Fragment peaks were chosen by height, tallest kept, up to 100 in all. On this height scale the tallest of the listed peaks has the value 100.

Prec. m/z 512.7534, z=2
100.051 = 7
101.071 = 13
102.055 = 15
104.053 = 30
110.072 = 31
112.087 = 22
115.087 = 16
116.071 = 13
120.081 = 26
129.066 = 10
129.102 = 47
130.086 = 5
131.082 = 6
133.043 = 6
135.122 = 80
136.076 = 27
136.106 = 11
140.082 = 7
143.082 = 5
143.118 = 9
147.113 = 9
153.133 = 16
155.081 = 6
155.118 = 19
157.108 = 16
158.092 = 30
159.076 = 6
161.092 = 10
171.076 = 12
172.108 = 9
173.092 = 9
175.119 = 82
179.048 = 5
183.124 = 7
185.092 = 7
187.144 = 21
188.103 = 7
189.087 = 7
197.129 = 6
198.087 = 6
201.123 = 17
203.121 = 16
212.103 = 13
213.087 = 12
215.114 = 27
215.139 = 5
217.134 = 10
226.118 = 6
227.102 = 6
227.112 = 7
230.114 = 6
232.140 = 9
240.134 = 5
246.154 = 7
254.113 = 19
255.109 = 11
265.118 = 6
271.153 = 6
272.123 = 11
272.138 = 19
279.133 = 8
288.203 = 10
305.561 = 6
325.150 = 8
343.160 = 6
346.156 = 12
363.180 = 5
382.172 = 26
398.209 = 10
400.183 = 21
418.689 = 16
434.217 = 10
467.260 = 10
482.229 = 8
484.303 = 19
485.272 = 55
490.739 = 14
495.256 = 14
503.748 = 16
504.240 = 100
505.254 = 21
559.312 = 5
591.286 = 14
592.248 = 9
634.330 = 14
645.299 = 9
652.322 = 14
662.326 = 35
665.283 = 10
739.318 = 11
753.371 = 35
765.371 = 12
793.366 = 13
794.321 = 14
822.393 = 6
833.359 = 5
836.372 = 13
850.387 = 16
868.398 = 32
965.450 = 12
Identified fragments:
ion	m/z
y1 +R	175.119
y2 +G	232.140
y3 +M	363.180
y4 +A	434.217
y5 +A	505.254
y6 +F	652.322
y7 +T	753.371
y8 +D	868.398
b2 +RD	272.138
b5 +TFA	591.286
b6 +A	662.326
b7 +M	793.366
b8 +G	850.387
y1-H2O	157.108
y1-NH3	158.092
y2-NH3	215.114
y3-NH3	346.156
b2-NH3	255.109
b6-NH3	645.299
b8-NH3	833.359
a6	634.330
a7	765.371
a8	822.393
precursor-H2O 2+	503.748
precursor-NH3 2+	504.240
Imm-M	104.053
Imm-R-NH3	112.087
Imm-F	120.081
Leading candidate: RDTFAAMGR (prob. 99%)
Elemental formula: C42H69N15O13S
Calculated monoisotopic mass: 1023.4920 Da
Mass error: +0.2 ppm
Cleavages seen: 8 of 8
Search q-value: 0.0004
Precursor neutral mass: 1023.492 Da
Residues whose order the peaks leave open: none

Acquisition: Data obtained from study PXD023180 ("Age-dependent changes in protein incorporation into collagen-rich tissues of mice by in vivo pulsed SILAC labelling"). In terms of species, the sample is from Mus musculus. Sample details: treatment: pulsed SILAC heavy lysine diet. The digesting enzyme was trypsin. Fragmentation mode: HCD.